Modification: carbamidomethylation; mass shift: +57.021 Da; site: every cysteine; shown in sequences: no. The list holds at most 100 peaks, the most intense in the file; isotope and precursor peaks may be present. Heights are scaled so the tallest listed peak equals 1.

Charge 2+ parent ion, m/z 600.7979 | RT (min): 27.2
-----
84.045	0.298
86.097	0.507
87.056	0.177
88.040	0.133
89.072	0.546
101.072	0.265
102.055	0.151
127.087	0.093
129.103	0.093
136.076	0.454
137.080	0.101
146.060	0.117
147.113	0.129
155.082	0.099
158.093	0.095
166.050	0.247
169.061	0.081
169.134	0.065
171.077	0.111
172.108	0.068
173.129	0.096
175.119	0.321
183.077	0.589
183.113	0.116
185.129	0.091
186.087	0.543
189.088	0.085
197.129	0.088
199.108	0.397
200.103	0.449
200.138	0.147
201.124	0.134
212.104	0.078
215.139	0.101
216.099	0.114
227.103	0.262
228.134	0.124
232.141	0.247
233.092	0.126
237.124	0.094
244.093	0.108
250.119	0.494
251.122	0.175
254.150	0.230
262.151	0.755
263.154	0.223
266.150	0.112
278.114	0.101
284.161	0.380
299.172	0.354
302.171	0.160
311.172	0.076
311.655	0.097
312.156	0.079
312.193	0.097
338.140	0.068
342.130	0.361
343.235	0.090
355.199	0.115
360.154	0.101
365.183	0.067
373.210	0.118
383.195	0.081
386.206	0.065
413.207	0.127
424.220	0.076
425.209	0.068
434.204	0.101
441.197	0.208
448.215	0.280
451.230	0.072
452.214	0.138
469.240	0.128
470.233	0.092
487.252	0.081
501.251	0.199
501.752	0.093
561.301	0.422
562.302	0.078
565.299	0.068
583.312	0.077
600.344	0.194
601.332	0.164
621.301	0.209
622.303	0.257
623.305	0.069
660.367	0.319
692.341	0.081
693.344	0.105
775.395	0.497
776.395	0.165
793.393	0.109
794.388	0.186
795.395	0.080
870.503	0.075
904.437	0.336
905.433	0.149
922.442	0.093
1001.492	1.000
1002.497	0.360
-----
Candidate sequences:
#1 AQPEDVISEGR [secure, 99%]
Modifications: none | Elemental formula: C49H81N15O20 | Intensity explained: 39% | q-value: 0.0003 | Neutral mass: 1199.581 Da | Order not fixed by the main ion series: A1-Q2, S8-E9
Marked peaks: 84.045 Imm-E-H2O, 86.097 Imm-L/I, 88.040 Imm-D, 101.072 Imm-Q, 102.055 Imm-E, 158.093 y1-NH3, 172.108 a2, 175.119 y1, 183.077 b2-NH3, 200.103 b2, 232.141 y2, 342.130 int PED, 441.197 int PEDV, 448.215 y4, 501.251 y9++, 501.752 y9++ iso1, 561.301 y5, 562.302 y5 iso1, 660.367 y6, 775.395 y7, 776.395 y7 iso1, 904.437 y8, 905.433 y8 iso1, 1001.492 y9, 1002.497 y9 iso1

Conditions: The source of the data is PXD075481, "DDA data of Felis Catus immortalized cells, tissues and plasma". The sample comes from Felis catus. The sample: material: brain tissue; health: healthy. Digestion enzyme: trypsin. Precursors were fragmented using HCD; instrument: Q Exactive HF.